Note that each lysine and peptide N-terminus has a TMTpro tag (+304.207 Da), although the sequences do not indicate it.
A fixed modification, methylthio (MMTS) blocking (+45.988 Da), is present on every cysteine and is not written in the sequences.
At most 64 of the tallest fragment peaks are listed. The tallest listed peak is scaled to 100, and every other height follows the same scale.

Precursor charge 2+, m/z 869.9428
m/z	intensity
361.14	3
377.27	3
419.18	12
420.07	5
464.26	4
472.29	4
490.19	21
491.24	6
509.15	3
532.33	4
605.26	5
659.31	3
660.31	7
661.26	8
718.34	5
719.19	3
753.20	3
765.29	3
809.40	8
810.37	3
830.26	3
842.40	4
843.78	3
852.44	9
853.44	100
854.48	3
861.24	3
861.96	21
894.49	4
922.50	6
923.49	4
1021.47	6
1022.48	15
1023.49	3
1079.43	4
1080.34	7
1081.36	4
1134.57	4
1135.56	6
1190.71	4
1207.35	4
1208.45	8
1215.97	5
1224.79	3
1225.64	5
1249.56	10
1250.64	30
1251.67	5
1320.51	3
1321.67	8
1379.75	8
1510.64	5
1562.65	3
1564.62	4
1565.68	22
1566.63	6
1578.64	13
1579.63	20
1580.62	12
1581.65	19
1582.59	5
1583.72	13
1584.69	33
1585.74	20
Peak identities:
* 361.14 = y3
* 490.19 = y4
* 605.26 = y5
* 718.34 = y6
* 1079.43 = y9
* 1320.51 = y11
* 419.18 = b1
* 532.33 = b2
* 660.31 = b3
* 809.40 = b4
* 922.50 = b5
* 1021.47 = b6
* 1134.57 = b7
* 1249.56 = b8
* 1564.62 = b11
* 894.49 = a5
* 491.24 = y4 M+1
* 810.37 = b4 M+1
* 923.49 = b5 M+1
Suggested sequence: NLQCLVIDEADR (near certain)
Formula: C66[13C]7H124N18[15N]2O24S2; From protein: ATP-dependent RNA helicase DDX18 (DDX18, Q9NVP1); Protein positions: 326-337; Protein's organism: Homo sapiens; Order not fixed by the main ion series: A10-D11

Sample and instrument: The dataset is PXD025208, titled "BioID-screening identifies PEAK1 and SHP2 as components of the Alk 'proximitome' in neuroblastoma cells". The sample is from Homo sapiens. Experimental condition: strain: neuroblastoma cell line expressing inducible ALK-BirA*; material: cells; extract: streptavidin pull-down of biotinylated proteins. Enzyme used for proteolysis: trypsin. Instrument: Orbitrap Fusion Lumos, CID. Expect fragment mass errors of up to 0.5 m/z.